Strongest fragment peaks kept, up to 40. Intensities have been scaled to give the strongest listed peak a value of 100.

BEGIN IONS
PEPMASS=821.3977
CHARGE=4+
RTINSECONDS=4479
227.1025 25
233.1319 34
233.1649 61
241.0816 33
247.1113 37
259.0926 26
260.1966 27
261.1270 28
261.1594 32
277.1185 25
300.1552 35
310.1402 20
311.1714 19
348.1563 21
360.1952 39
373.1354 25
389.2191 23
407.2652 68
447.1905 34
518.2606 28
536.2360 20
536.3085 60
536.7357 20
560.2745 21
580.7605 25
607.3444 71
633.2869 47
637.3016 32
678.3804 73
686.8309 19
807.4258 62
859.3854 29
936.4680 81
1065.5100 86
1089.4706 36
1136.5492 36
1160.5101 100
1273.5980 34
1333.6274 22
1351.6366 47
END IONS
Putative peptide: LFQEDPETEAIVM[Oxidation]IGEIGGTAEEEAAEFIK
Est. probability: 0.99
Alternative assignments: none in contention
Modifications: oxidation on M13
Elemental formula: C144H224N32O53S
Calculated monoisotopic mass: 3281.5537 Da
Explained intensity: 89%
Bonds covered: 18 of 29
Protein's organism: Aliivibrio salmonicida
Measured neutral mass: 3281.562 Da
Residues whose order the peaks leave open: L1-F2, P6-E7, T8-E9, V12-I17, G18-T20, I29-K30
Peaks accounted for:
- 227.1025: int(PE)
- 233.1319: int(M[Oxidation]I-28)
- 233.1649: a2
- 241.0816: int(EE-18)
- 247.1113: int(VM[Oxidation])
- 259.0926: int(EE)
- 260.1966: y2
- 261.1270: int(M[Oxidation]I)
- 261.1594: b2
- 277.1185: int(EF)
- 300.1552: int(IGE)
- 348.1563: int(AEF)
- 360.1952: int(IVM[Oxidation])
- 373.1354: int(QED)
- 389.2191: b3
- 407.2652: y3
- 447.1905: int(M[Oxidation]IGE)
- 518.2606: b4
- 536.3085: y4
- 607.3444: y5
- 633.2869: b5
- 678.3804: y6
- 807.4258: y7
- 859.3854: b7
- 936.4680: y8
- 1065.5100: y9
- 1089.4706: b9
- 1136.5492: y10
- 1160.5101: b10
- 1273.5980: b11
- 1333.6274: y13-18
- 1351.6366: y13

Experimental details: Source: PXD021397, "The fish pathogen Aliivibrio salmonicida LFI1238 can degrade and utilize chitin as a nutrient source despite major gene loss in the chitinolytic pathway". The sample was obtained from Aliivibrio salmonicida LFI1238. Experimental condition: strain: LFI1238; medium: minimal medium with 1% beta-chitin as sole carbon source; time: mid-exponential phase. Digestion was done with trypsin. Mass spectrometer Q Exactive, fragmentation HCD.